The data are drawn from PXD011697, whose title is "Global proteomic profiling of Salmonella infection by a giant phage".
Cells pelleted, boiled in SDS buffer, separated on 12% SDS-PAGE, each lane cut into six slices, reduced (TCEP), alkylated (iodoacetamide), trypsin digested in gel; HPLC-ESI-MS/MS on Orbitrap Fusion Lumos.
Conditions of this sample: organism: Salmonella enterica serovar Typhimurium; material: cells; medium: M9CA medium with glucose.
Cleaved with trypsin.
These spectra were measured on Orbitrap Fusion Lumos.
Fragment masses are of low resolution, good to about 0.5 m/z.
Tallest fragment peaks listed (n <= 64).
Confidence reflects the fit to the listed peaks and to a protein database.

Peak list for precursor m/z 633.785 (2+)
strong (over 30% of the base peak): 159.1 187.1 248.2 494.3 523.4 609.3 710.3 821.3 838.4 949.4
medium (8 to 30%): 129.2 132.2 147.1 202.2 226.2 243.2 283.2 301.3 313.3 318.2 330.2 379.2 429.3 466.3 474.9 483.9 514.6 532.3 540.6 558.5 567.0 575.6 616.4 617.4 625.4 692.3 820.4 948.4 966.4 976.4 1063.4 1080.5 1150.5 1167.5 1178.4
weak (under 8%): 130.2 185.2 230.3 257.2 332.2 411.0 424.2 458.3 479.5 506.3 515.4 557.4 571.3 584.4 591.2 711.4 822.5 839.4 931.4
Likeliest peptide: VSNQQTDDMTK
Match confidence: almost certain, 99%
Formula: C49H83N15O22S
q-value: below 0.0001
Measured neutral mass: 1265.555 Da
Order not shown by the fragments: none
Annotation: 710.3: y6+; 838.4: y7+; 248.2: y2+; 821.3: y7-NH3+; 494.3: y4+; 609.3: y5+; 949.4: y8-NH3+; 187.1: b2+; 159.1: a2+; 1080.5: y9+; 966.4: y8+; 1167.5: y10+; 474.9: y8-H2O++; 379.2: y3+; 147.1: y1+; 820.4: y7-H2O+; 129.2: y1-H2O+; 429.3: b4+; 1150.5: y10-NH3+; 692.3: y6-H2O+; 948.4: y8-H2O+; 283.2: b3-H2O+; 483.9: y8++; 301.3: b3+; 1063.4: y9-NH3+; 711.4: y6+ iso1; 839.4: y7+ iso1; 584.4: y10++; 230.3: y2-H2O+; 557.4: b5+; 591.2: y5-H2O+; 822.5: y7-NH3+ iso1